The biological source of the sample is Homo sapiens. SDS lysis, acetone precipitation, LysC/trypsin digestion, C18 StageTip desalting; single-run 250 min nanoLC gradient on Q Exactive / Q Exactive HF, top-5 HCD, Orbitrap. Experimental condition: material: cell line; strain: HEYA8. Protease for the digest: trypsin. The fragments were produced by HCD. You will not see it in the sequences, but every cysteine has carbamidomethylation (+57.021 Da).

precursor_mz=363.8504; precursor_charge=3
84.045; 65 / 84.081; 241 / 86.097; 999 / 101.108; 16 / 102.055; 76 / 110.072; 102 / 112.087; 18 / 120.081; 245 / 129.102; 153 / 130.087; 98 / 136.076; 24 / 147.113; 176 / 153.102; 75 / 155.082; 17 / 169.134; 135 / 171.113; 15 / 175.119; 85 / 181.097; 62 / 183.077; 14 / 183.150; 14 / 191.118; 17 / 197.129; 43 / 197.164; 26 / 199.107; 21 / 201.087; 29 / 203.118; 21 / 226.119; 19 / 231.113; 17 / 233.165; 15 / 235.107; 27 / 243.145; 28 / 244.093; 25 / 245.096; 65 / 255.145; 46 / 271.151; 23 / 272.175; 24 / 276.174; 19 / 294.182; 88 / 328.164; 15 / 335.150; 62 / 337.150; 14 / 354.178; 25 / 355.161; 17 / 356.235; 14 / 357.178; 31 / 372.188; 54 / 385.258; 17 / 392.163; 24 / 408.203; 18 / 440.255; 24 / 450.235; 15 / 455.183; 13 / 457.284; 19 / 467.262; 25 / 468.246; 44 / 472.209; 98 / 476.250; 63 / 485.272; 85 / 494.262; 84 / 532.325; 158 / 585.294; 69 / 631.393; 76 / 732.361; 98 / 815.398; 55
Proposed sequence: LPM[+15.9949]FLHCR (high)
Modified residues: oxidation on M3 | Calculated monoisotopic mass: 1088.5259 Da | Mass error: +3.1 ppm | Backbone bonds with an ion: 5 of 7 | Protein: Deoxyribonuclease TATDN1 (TATDN1, Q6P1N9) | Position in protein: 144-151 | Neutral mass: 1088.529 Da
Matched peaks: 86.097 -> imm(L/I), 110.072 -> imm(H), 112.087 -> imm(R-NH3), 120.081 -> imm(F), 175.119 -> y1, 183.150 -> a2, 245.096 -> int. PM[+15.9949], 294.182 -> b3-CH4SO, 335.150 -> y2, 392.163 -> int. PM[+15.9949]F, 455.183 -> y3-NH3, 472.209 -> y3, 585.294 -> y4, 732.361 -> y5, 815.398 -> y6-CH4SO